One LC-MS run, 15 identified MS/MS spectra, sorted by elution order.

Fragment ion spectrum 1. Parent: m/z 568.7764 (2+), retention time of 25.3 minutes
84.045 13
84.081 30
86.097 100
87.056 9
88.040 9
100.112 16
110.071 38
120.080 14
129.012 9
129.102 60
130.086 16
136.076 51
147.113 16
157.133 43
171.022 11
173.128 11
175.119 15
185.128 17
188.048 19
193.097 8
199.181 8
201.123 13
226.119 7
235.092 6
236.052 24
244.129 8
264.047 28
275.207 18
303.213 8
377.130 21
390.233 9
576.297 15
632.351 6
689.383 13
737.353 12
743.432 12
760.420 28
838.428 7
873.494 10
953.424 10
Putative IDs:
1) NC[+45.9877]LALADDKK (90%)
Observed mass: 1135.538 Da
Interpreted peaks: immonium L/I (86.097), y1-H2O (129.102), internal LA-CO (157.133), immonium K-NH3 (84.081), y7 (760.420), b2 (264.047), a2 (236.052), b3 (377.130), y2 (275.207), internal LA (185.128), y1-NH3 (130.086), y1 (147.113), y5 (576.297), y6 (689.383), y8 (873.494), a1 (87.056), immonium D (88.040), y3 (390.233), internal DK (244.129)

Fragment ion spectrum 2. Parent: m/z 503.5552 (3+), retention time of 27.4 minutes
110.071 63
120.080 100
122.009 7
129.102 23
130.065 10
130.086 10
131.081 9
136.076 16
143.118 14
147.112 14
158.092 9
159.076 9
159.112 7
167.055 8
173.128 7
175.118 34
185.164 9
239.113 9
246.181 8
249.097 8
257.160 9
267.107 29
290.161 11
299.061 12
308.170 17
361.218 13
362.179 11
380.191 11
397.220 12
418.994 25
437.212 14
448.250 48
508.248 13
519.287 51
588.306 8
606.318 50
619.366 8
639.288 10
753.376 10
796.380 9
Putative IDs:
1) HELQANC[+45.9877]YEEVK (90%)
Observed mass: 1507.644 Da
Interpreted peaks: immonium H (110.071), b2 (267.107), y1-H2O (129.102), immonium Y (136.076), y1 (147.112), b4 (508.248), b3 (380.191), b3-H2O (362.179), y1-NH3 (130.086), a2 (239.113), b2-H2O (249.097), y2 (246.181)

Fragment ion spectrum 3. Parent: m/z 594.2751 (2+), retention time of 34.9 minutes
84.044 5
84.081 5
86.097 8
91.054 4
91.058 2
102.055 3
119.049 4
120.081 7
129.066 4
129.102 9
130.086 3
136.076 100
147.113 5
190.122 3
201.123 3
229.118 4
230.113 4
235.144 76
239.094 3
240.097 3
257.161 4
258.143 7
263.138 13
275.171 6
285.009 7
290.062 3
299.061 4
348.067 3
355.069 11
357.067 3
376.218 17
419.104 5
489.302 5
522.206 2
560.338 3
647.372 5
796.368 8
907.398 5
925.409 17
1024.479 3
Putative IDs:
1) YVEC[+45.9877]SALTQK (90%)
Observed mass: 1186.536 Da
Interpreted peaks: immonium Y (136.076), a2 (235.144), y3 (376.218), y8 (925.409), b2 (263.138), y1-H2O (129.102), immonium L/I (86.097), y7 (796.368), y2-NH3 (258.143), y2 (275.171), y4 (489.302), immonium E-H2O (84.044), y6 (647.372), y8-H2O (907.398), y1 (147.113), immonium K-NH3 (84.081), y2-H2O (257.161), internal TQ (230.113), internal VE (229.118), internal VE-CO (201.123), y1-NH3 (130.086), y5 (560.338), immonium E (102.055), y9 (1024.479)

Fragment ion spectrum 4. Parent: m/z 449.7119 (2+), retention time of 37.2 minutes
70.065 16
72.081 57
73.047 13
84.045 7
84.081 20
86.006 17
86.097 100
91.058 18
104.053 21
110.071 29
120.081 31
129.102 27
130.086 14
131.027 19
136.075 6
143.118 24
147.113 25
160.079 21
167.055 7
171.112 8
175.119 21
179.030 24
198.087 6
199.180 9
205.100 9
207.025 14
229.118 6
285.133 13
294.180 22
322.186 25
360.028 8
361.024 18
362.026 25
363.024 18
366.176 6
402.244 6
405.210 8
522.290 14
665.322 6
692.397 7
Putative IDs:
1) GC[+45.9877]AVVEFK (90%)
Observed mass: 897.409 Da
Interpreted peaks: immonium V (72.081), immonium F (120.081), y1-H2O (129.102), y1 (147.113), a2 (179.030), y2 (294.180), immonium K-NH3 (84.081), y1-NH3 (130.086), y4 (522.290), b2 (207.025), y3-H2O (405.210), y6 (692.397), immonium E-H2O (84.045)

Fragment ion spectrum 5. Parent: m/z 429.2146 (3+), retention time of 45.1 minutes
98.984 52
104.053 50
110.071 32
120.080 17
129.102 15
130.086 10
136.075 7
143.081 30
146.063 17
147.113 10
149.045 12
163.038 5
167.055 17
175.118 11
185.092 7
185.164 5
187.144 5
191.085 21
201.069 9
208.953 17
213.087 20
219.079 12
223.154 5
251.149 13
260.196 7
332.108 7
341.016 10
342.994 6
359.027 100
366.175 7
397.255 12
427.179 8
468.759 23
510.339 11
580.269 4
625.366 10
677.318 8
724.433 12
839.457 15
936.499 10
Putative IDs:
1) MSMPDVDLHLK (99%)
Share of listed intensity explained: 42%
Observed mass: 1284.622 Da
Interpreted peaks: immonium M (104.053), immonium H (110.071), y8²⁺ (468.759), a2 (191.085), y1-H2O (129.102), y7 (839.457), y6 (724.433), y3 (397.255), b2 (219.079), y4 (510.339), y1 (147.113), y5 (625.366), y1-NH3 (130.086), b2-H2O (201.069), internal PDVD (427.179), y2 (260.196), b3-H2O (332.108), internal DLH (366.175)

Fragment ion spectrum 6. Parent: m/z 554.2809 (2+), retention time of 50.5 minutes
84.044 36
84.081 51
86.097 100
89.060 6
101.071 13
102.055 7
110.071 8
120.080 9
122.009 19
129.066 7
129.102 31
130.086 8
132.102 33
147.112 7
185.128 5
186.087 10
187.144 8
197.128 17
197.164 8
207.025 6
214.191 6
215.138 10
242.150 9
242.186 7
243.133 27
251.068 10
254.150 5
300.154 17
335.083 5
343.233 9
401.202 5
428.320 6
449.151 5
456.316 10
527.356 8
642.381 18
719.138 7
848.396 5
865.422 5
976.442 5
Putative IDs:
1) KITIADC[+45.9877]GQI (90%)
Observed mass: 1106.547 Da
Interpreted peaks: immonium L/I (86.097), immonium K-NH3 (84.081), immonium Q-NH3 (84.044), y1 (132.102), y2-NH3 (243.133), b6 (642.381), internal IT-H2O (197.128), y3-NH3 (300.154), immonium Q (101.071), internal GQ (186.087), internal IT (215.138), b4 (456.316), y2-H2O (242.150), b3 (343.233), b5 (527.356), internal IT-CO (187.144), b2 (242.186), a4 (428.320), a2 (214.191), internal C[+45.9877]G (207.025), internal C[+45.9877]GQ (335.083), internal TIAD (401.202), internal IA (185.128), b8 (848.396), y4-NH3 (449.151)

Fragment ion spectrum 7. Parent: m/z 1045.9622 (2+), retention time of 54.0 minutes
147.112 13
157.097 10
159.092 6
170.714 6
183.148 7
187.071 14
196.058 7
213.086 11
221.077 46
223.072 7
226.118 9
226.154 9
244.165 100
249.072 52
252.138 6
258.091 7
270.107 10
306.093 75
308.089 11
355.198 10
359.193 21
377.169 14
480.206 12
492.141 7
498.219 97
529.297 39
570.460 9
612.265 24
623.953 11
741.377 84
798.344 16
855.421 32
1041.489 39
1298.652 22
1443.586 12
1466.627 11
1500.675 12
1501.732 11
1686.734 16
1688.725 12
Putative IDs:
1) C[+45.9877]VGVGESDGSIWNPDGIDPK (90%)
Observed mass: 2089.910 Da
Interpreted peaks: y2 (244.165), internal PDGID (498.219), y7 (741.377), b3 (306.093), b2 (249.072), a2 (221.077), y5 (529.297), y9 (1041.489), y8 (855.421), y12 (1298.652), y3 (359.193), y16 (1686.734), internal GE (187.071), y1 (147.112), y14 (1500.675), internal PD (213.086), internal PDG (270.107), internal VG (157.097), y2-H2O (226.154), immonium W (159.092)

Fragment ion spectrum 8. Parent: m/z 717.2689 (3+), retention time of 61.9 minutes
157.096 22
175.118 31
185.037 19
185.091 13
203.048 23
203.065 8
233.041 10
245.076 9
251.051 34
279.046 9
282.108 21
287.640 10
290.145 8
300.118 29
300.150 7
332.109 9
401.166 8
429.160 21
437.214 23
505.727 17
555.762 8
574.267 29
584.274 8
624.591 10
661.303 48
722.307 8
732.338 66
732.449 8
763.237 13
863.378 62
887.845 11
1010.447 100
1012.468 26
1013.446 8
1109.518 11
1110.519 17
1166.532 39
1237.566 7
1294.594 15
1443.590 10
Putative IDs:
1) EC[+45.9877]PSDEC[+45.9877]GAGVFMASHFDR (90%)
Observed mass: 2148.785 Da
Interpreted peaks: y8 (1010.447), y6 (732.338), y7 (863.378), y5 (661.303), y10 (1166.532), a2 (251.051), y1 (175.118), internal PSD (300.118), y4 (574.267), y3 (437.214), internal GV (157.096), internal PSD-H2O (282.108), internal PSDE (429.160), y8²⁺ (505.727), y12 (1294.594), internal PS (185.091), y9 (1109.518), y16²⁺ (887.845), y13 (1443.590), y4²⁺ (287.640), internal SDE (332.109), b2 (279.046), internal DE (245.076), internal SD (203.065), y13²⁺ (722.307), y2 (290.145), y11 (1237.566)

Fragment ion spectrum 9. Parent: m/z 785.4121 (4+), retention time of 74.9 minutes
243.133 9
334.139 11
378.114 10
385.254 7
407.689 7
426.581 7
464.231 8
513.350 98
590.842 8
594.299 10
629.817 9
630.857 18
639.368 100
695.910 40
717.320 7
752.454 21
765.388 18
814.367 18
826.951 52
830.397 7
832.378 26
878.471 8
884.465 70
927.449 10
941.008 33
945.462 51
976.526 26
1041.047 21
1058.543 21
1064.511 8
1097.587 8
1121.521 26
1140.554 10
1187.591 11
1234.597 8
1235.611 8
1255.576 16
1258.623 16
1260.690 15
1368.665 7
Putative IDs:
1) KDGNASGTTLLEALDC[+45.9877]ILPPTRPTDKPLR (90%)
Observed mass: 3137.619 Da
Interpreted peaks: y11²⁺ (639.368), y4 (513.350), y15²⁺ (884.465), y14²⁺ (826.951), b10 (945.462), y12²⁺ (695.910), y16²⁺ (941.008), b9 (832.378), y17²⁺ (976.526), b11 (1058.543), y18²⁺ (1041.047), y13²⁺ (752.454), b9-H2O (814.367), y11-NH3²⁺ (630.857), b13 (1258.623), b12 (1187.591), internal LDC[+45.9877] (378.114), b10-H2O (927.449), b12²⁺ (594.299), internal LE (243.133), b13²⁺ (629.817), y19²⁺ (1097.587), b10-H2O²⁺ (464.231), y10²⁺ (590.842), b9-H2O²⁺ (407.689), y11³⁺ (426.581), y3 (385.254)
Probably mixed in: DAFLGSFLYEYSR, charge 2, m/z 784.37; its peaks: b3 (334.139), y5 (717.320), y6 (830.397), y9 (1121.521)

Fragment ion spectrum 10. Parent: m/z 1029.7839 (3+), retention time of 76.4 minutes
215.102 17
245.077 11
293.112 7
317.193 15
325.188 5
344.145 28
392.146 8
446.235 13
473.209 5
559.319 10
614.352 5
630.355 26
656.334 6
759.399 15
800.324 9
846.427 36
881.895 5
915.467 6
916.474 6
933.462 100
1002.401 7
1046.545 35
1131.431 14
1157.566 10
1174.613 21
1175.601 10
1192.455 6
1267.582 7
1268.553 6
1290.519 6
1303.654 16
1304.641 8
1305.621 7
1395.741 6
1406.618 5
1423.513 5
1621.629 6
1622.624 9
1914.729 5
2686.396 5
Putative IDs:
1) VDEFPLC[+45.9877]GHM[+15.9949]VSDEYEQLSSEALEAAR (90%)
Observed mass: 3086.330 Da
Interpreted peaks: y9 (933.462), y8 (846.427), y10 (1046.545), b3 (344.145), y6 (630.355), y11 (1174.613), b2 (215.102), y12 (1303.654), y7 (759.399), y3 (317.193), y4 (446.235), internal DE (245.077), y5 (559.319), b14 isotope (1622.624), internal DEF (392.146), internal EY (293.112), b11 (1290.519), b14 (1621.629)

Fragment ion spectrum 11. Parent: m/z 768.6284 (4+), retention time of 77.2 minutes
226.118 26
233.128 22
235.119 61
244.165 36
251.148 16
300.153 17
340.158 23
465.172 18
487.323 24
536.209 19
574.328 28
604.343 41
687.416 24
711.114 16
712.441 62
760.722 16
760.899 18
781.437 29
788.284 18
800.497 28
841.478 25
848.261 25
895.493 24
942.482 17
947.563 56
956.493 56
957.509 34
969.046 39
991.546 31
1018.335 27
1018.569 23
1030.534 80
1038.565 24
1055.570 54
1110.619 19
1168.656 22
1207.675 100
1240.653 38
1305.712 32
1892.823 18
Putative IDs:
1) DDPHAC[+45.9877]YSTVFDKLKHLVDEPQNLIK (90%)
Observed mass: 3070.484 Da
Interpreted peaks: y6 (712.441), y9 (1055.570), y16²⁺ (969.046), y4²⁺ (244.165), y11 (1305.712), b9-H2O (1018.335), y7 (841.478), b7 (848.261), y4 (487.323), y17²⁺ (1018.569), y10 (1168.656), b5 (536.209), b4 (465.172), y24⁴⁺ (711.114)

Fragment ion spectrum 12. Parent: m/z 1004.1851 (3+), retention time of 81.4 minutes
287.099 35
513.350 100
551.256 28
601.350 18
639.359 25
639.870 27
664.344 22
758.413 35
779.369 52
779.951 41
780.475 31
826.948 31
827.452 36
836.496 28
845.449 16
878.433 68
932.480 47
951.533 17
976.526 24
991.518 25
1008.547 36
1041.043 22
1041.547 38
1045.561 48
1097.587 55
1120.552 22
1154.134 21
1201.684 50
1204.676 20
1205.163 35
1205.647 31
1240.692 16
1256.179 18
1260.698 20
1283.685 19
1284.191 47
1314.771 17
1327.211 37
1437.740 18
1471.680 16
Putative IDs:
1) DGNASGTTLLEALDC[+45.9877]ILPPTRPTDKPLR (90%)
Observed mass: 3009.533 Da
Interpreted peaks: y4 (513.350), y19²⁺ (1097.587), y23²⁺ isotope (1284.191), y16-NH3²⁺ (932.480), y18²⁺ isotope (1041.547), y24²⁺ (1327.211), y14²⁺ isotope (827.452), b3 (287.099), y14²⁺ (826.948), y11²⁺ (639.359), y17²⁺ (976.526), y18²⁺ (1041.043), y20²⁺ (1154.134), y11-NH3 (1260.698), y23²⁺ (1283.685)

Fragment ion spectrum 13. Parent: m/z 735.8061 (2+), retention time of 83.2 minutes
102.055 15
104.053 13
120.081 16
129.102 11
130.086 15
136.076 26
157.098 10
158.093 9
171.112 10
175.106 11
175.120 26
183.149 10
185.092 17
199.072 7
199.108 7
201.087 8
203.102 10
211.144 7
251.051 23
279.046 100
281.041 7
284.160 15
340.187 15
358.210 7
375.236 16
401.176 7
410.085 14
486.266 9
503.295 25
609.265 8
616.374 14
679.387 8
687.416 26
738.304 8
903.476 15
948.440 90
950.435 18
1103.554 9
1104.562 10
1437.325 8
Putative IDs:
1) C[+45.9877]EMIPIEWVC[+45.9877]R (90%)
Observed mass: 1469.598 Da
Interpreted peaks: b2 (279.046), y7 (948.440), y1 (175.120), a2 (251.051), internal PIE (340.187), immonium E (102.055), b3 (410.085), immonium M (104.053), internal IP-CO (183.149), y1-NH3 (158.093), y4 (609.265), y5 (738.304), internal IP (211.144)

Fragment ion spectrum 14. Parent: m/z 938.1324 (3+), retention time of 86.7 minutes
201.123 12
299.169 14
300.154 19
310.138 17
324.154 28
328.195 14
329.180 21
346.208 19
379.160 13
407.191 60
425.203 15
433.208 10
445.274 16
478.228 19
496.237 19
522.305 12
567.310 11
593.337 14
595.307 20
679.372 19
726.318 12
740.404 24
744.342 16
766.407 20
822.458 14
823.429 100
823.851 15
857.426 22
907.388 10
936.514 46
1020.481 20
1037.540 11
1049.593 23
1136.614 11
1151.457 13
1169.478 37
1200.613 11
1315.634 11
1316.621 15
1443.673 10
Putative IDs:
1) EGILSDEIYC[+45.9877]PPETAVLLGSYAVQAK (90%)
Observed mass: 2811.375 Da
Interpreted peaks: y8 (823.429), y9 (936.514), b10 (1169.478), internal PPE (324.154), y10 (1049.593), b8 (857.426), y3-NH3 (329.180), y7 (766.407), internal PPETAV (595.307), b9 (1020.481), b3 (300.154), internal PPETA (496.237), y3 (346.208), y6 (679.372), b7 (744.342), y4 (445.274), internal PPET (425.203), y3-H2O (328.195), y16²⁺ (822.458), internal AVQ (299.169), b10-H2O (1151.457), internal GSYA (379.160), y2-NH3 (201.123), b7-H2O (726.318)

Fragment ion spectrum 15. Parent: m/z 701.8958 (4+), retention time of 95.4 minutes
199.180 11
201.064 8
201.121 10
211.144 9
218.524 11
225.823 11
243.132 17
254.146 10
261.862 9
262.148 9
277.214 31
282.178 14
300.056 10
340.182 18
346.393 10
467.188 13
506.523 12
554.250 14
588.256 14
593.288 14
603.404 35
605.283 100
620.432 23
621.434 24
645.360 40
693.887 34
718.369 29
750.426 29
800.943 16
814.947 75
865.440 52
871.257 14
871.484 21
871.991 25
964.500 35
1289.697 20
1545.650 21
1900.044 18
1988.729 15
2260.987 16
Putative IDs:
1) KAQLVVIAHDVDPIELVVFLPALC[+45.9877]R (90%)
Observed mass: 2803.554 Da
Interpreted peaks: y5 (605.283), b15²⁺ (814.947), y7 (865.440), b12²⁺ (645.360), y8 (964.500), b13²⁺ (693.887), b14²⁺ (750.426), y6 (718.369), b16²⁺ isotope (871.991), b16²⁺ (871.484), b12 (1289.697), internal PIE (340.182), internal IE (243.132), internal LPA (282.178), y5-NH3 (588.256), internal PI (211.144)

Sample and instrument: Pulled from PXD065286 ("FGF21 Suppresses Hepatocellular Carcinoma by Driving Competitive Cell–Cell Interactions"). The sample was taken from Canis lupus familiaris. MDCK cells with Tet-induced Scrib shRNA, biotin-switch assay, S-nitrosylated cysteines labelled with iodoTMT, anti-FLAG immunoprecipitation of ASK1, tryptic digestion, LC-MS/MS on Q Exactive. Sample details: strain: MDCK; material: cells; genotype: FLAG-tagged ASK1 stable expression with tetracycline-inducible Scrib shRNA; extract: biotin switch, anti-FLAG immunoprecipitation of ASK1, trypsin digest. Proteolysis: trypsin. Mass spectrometer: Q Exactive.